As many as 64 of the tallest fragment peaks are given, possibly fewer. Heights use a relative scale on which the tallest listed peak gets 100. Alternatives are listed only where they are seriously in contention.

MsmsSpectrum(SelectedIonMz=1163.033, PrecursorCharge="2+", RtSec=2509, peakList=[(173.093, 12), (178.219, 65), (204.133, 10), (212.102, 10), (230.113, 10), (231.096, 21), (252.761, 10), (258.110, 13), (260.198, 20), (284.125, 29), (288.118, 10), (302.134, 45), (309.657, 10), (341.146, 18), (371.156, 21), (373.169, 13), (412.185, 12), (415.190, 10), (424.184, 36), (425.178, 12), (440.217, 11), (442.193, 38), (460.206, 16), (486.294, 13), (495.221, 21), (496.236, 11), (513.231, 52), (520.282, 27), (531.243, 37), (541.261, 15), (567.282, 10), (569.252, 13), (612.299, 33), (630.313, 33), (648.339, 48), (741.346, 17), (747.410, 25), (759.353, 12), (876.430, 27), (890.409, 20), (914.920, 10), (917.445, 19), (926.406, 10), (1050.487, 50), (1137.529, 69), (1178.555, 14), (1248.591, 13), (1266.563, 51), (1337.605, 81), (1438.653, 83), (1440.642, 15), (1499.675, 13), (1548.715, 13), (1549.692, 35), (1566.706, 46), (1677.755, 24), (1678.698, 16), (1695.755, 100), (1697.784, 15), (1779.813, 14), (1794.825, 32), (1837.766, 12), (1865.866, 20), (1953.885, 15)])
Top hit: ATEASAVEQTAESC(+57.02)E(+14.02)VQEMLK
Est. probability: 0.90
Modified residues: carbamidomethylation on C14 and methylation on E15 | Theoretical neutral mass: 2324.0512 Da | Explained intensity: 69% | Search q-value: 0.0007 | From protein: Cytospin-B (SPECC1, Q5M775) | Location: 565-585 | Measured neutral mass: 2324.051 Da | Order not fixed by the main ion series: A1-T2, C14-E15, E18-M19, L20-K21
Interpreted peaks:
173.093: b2
212.102: internal QT-H2O
230.113: internal QT
231.096: internal TE
258.110: internal EQ
260.198: y2
284.125: b3-H2O
288.118: internal EAS
302.134: b3
373.169: b4
442.193: b5-H2O
460.206: b5
513.231: b6-H2O
520.282: y4
531.243: b6
612.299: b7-H2O
630.313: b7
648.339: y5
741.346: b8-H2O
747.410: y6
759.353: b8
1050.487: y8
1137.529: y9
1266.563: y10
1337.605: y11
1438.653: y12
1548.715: y13-H2O
1549.692: y13-NH3
1566.706: y13
1677.755: b16
1695.755: y14
1794.825: y15
1865.866: y16

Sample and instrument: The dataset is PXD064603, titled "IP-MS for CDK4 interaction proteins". Sample organism: Homo sapiens. The sample: strain: HEK-293T; material: cells; genotype: Flag-CDK4 overexpression; treatment: anti-Flag immunoprecipitation; time: 48 h after transfection; extract: Flag M2-agarose pull-down, SDS-PAGE. Peptides were generated by digestion with trypsin. Fragmentation by HCD; spectra measured on Orbitrap Fusion Lumos.